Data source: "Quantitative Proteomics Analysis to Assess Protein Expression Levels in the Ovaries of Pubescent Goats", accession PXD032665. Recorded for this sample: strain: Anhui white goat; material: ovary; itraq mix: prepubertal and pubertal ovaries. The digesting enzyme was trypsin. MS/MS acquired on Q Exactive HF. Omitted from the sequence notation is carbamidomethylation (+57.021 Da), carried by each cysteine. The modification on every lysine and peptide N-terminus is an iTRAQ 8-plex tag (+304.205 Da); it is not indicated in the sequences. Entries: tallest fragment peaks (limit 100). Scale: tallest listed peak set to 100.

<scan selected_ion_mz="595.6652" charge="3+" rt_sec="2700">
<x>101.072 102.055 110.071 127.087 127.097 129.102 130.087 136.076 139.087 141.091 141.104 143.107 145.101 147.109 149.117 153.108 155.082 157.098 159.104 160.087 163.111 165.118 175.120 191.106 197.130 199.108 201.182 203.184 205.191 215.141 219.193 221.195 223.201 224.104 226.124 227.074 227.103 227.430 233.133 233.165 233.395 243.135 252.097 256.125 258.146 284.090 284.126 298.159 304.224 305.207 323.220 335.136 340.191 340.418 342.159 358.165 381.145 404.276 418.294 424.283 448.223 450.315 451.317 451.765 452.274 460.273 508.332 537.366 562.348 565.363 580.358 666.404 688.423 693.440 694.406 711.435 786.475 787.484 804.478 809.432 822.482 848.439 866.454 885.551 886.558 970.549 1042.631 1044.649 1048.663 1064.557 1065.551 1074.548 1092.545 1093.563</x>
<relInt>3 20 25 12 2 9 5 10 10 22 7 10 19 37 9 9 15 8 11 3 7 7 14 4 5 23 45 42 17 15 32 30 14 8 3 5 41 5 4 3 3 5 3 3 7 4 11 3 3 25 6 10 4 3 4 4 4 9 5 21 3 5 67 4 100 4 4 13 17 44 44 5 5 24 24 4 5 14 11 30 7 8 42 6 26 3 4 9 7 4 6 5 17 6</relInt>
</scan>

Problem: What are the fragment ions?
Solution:
| m/z | ion |
|---|---|
| 451.32 | y(1) +K |
| 580.36 | y(2) +E |
| 693.44 | y(3) +L |
| 822.48 | y(4) +E |
| 460.27 | y(5)++ +P |
| 452.27 | b(1) +F |
| 565.36 | b(2) +L |
| 694.41 | b(3) +E |
| 809.43 | b(4) +D |
| 866.45 | b(5) +G |
| 1092.55 | b(7) +PE |
| 562.35 | y(2)-H2O |
| 804.48 | y(4)-H2O |
| 848.44 | b(5)-H2O |
| 424.28 | a(1) |
| 537.37 | a(2) |
| 666.40 | a(3) |
| 1064.56 | a(7) |
| 102.06 | immonium E |

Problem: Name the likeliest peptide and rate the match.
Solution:
1. FLEDGPELEK - very high, 99%

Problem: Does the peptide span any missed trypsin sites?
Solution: Count: 0.

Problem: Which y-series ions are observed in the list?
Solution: y1, y2, y3, y4 and y5.

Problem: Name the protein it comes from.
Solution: Bardet-Biedl syndrome 1 protein (A0A8C2RDE4), residues 353 to 362 (not unique: other genes encoding it, 1).

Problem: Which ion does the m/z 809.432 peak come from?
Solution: That's b(4) at m/z 809.432, in other words the first 4 residues (FLED), charge 1+.